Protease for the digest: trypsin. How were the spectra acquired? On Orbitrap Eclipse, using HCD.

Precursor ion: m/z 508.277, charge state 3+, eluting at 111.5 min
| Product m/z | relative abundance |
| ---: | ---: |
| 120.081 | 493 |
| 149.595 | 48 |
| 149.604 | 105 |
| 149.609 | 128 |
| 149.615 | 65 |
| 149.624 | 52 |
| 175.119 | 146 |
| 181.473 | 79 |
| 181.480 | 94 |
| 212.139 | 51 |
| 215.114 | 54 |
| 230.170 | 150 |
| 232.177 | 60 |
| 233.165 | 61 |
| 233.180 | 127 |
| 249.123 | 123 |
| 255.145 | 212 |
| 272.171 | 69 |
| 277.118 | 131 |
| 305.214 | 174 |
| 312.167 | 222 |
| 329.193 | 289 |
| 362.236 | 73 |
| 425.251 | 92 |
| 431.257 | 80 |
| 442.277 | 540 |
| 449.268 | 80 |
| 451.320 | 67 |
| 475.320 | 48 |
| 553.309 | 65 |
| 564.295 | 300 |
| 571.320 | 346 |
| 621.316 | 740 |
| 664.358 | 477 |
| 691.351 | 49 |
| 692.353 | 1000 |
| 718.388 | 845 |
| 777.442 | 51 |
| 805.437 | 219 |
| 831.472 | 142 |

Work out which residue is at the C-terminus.
Arginine, R.

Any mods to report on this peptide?
Yes. The peptide carries the following: a TMTpro tag on the N-terminus.

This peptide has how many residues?
12 residues in total.

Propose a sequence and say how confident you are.
(+304.21)-GSDGAIFELGPR
Confidence in the match: 0.99
Could also be: none

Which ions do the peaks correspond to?
692.35  b5
718.39  y6
621.32  b4
442.28  y4
120.08  immonium F
664.36  a5
571.32  y5
564.30  b3
329.19  y3
312.17  y3-NH3
805.44  b6
255.15  y2-NH3
305.21  cleaved tag
175.12  y1
831.47  y7
277.12  int. FE
249.12  int. FE-CO
425.25  y4-NH3
431.26  b2-H2O
449.27  b2
362.24  b1
272.17  y2
553.31  y5-H2O
777.44  a6

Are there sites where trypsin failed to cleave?
No missed sites.